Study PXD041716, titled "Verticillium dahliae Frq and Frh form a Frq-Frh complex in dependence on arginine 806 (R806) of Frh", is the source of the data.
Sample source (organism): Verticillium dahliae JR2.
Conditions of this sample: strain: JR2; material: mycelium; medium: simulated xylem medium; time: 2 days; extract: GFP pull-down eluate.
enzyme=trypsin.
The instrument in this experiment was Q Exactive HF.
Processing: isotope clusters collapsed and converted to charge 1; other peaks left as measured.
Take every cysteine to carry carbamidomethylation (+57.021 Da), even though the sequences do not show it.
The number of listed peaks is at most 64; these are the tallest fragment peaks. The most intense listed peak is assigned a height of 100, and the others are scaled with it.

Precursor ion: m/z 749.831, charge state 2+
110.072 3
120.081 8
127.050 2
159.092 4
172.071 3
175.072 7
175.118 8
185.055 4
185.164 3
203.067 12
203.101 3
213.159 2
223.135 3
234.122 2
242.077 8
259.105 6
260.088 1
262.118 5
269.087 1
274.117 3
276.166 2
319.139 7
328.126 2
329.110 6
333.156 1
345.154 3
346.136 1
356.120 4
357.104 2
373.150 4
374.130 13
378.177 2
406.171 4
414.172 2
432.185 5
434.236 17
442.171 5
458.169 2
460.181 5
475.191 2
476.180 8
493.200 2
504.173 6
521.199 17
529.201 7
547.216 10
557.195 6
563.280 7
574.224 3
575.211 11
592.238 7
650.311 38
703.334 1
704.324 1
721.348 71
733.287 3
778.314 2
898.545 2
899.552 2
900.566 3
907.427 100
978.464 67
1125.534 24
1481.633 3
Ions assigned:
y1	175.12
y2	276.17
y4	434.24
y5	563.28
y6	650.31
y7	721.35
y8	907.43
y9	978.46
y10	1125.53
b2	203.07
b3	260.09
b4	374.13
b5	521.20
b6	592.24
b7	778.31
y7-H2O	703.33
y7-NH3	704.32
b2-H2O	185.06
b3-H2O	242.08
b4-H2O	356.12
b4-NH3	357.10
b5-NH3	504.17
b6-H2O	574.22
b6-NH3	575.21
a2	175.07
a4	346.14
internal-GN	172.07
internal-TT	203.10
internal-NF-CO	234.12
internal-SGN	259.11
internal-NF	262.12
internal-GNF	319.14
internal-NFA	333.16
internal-WAS	345.15
internal-SGNF	406.17
immonium F	120.08
immonium W	159.09
Proposed peptide: DSGNFAWASEGTTR - 0.99
Modifications: none
Elemental formula: C63H91N19O24
Intensity explained: 83%
Observed mass: 1497.647 Da
Peptide ends: one end was not made by the enzyme
Residues whose order the peaks leave open: D1-S2, G11-T12